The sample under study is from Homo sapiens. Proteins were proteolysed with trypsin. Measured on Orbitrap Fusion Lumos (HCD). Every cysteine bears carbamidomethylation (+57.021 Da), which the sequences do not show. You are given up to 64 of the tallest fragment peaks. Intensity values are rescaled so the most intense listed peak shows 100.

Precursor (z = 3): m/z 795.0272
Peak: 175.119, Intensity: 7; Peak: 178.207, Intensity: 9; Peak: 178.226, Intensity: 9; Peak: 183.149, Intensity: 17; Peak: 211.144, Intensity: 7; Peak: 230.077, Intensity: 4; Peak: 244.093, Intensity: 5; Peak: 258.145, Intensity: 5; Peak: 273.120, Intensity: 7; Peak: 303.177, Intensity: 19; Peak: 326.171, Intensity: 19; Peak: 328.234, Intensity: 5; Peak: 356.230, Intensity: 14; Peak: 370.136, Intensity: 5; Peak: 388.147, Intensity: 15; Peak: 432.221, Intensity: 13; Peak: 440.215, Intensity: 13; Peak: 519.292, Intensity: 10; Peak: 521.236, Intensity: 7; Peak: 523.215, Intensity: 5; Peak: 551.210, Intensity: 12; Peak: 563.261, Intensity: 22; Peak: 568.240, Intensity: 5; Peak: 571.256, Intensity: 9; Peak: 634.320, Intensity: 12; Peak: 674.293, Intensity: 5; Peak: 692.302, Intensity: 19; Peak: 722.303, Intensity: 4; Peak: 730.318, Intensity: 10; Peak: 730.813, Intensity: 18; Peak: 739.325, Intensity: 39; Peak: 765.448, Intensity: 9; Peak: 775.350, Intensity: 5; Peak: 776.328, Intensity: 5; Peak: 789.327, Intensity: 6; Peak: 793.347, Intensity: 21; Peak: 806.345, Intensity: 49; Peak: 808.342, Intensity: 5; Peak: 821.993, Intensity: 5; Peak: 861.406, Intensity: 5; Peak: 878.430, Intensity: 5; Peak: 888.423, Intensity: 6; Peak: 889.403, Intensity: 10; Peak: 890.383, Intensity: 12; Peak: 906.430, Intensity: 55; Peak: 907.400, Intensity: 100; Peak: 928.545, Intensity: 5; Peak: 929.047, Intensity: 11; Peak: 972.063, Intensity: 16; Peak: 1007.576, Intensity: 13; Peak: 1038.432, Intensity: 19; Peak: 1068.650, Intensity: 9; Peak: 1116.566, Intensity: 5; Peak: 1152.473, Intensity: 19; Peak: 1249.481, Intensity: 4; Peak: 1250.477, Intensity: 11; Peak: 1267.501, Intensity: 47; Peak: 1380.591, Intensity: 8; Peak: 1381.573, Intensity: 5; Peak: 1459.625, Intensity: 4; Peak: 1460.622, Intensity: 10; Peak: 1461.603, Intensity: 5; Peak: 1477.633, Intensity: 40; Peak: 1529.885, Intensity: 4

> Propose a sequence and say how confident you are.
  SGQDYK[GG]IPIDNMTNEMEQR | 0.99

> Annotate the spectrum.
907.400 y7; 906.430 b7; 806.345 y6; 1267.501 y10; 1477.633 y12; 739.325 y12++; 563.261 y4; 793.347 b6; 326.171 internal PID; 1152.473 y9; 692.302 y5; 1038.432 y8; 303.177 y2; 730.813 y12-NH3++; 183.149 internal IP-CO; 388.147 b4; 356.230 internal K[GG]I; 440.215 internal PIDN; 432.221 y3; 551.210 b5; 634.320 internal DYK[GG]I; 1250.477 y10-NH3; 1460.622 y12-NH3; 519.292 internal YK[GG]I; 889.403 b7-NH3; 571.256 internal PIDNM; 1380.591 y11; 211.144 internal IP; 273.120 b3; 521.236 internal DYK[GG]; 175.119 y1; 789.327 y6-NH3; 888.423 b7-H2O; 1116.566 b9; 244.093 internal QD; 370.136 b4-H2O; 523.215 a5; 328.234 internal K[GG]I-CO; 878.430 a7; 776.328 b6-NH3; 674.293 y5-H2O; 230.077 internal DN; 1249.481 y10-H2O

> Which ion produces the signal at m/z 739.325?
Peak at m/z 739.325, assigned y12++: the last 12 residues (PIDNMTNEMEQR), charge 2+.

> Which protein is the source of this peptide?
Integrator complex subunit 7 (INTS7, Q9NVH2), residues 862 to 880.

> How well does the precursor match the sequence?
m/z (calc) = 795.0266; error = +0.7 ppm.

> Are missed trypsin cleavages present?
No missed cleavages.